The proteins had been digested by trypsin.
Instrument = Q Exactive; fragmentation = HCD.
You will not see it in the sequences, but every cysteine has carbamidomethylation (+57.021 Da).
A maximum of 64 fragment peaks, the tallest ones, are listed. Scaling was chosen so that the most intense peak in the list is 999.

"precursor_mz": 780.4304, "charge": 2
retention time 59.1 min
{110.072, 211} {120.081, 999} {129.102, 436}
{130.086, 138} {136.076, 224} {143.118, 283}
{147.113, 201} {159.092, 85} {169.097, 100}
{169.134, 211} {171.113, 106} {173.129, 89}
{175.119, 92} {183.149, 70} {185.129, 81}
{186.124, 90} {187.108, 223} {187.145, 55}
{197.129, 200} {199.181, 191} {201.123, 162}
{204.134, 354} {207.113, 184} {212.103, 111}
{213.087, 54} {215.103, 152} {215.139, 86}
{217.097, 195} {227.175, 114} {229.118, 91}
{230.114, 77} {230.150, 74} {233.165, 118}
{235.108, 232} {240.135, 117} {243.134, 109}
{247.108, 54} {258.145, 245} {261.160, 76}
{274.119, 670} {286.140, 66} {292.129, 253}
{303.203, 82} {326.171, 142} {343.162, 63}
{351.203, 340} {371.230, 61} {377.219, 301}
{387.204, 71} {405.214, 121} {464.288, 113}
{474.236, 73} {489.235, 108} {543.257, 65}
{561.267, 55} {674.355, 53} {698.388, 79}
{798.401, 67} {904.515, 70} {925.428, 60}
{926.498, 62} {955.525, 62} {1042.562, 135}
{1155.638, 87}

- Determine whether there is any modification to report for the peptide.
  No modifications to list.

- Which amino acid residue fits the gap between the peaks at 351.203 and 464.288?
  The spacing of 113.085 matches leucine or isoleucine (L/I), whose residue mass is 113.084.

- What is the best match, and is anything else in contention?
  - FSGILSGSLSFIFGK 0.99

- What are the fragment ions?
  y1+ 147.113, y2+ 204.134, y3+ 351.203, y4+ 464.288, y6+ 698.388, y9+ 955.525, y10+ 1042.562, y11+ 1155.638, b2+ 235.108, b3+ 292.129, b4+ 405.214, y1-H2O+ 129.102, y1-NH3+ 130.086, y2-H2O+ 186.124, y2-NH3+ 187.108, b2-H2O+ 217.097, b3-H2O+ 274.119, b4-H2O+ 387.204, a2+ 207.113, a4+ 377.219, internal GI-CO 143.118, internal GI 171.113, internal LS-CO 173.129, internal IL-CO 199.181, internal LS 201.123, internal IL 227.175, internal FI-CO 233.165, internal SGI-H2O 240.135, internal SGI 258.145, internal FI 261.160, internal SGIL 371.230, imm F 120.081

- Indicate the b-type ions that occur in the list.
  b2, b3 and b4.

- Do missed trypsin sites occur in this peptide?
  Missed cleavages: none.

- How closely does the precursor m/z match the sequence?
  Theory gives m/z 780.4270; the error is then +4.3 ppm.

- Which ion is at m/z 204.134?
  Assignment for m/z 204.134: y2+, i.e. the last 2 residues (GK), charge 1+.